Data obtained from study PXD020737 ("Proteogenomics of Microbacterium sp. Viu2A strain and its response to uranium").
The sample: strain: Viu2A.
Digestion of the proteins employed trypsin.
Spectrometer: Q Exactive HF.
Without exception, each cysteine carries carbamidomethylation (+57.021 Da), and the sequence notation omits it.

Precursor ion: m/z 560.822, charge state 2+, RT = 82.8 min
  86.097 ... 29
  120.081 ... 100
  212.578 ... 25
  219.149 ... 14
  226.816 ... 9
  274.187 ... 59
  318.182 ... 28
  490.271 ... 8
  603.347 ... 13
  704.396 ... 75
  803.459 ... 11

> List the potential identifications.
1. LGFVTITDVR	0.99

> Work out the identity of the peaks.
- immonium L/I, 86.097
- immonium F, 120.081
- y2, 274.187
- b3, 318.182
- y5, 603.347
- y6, 704.396
- y7, 803.459

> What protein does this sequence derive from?
Ribosome-binding factor A (rbfA, A0A4Y3QIW7, Microbacterium testaceum), residues 89 to 98; the same sequence is also encoded elsewhere (other genes: 1).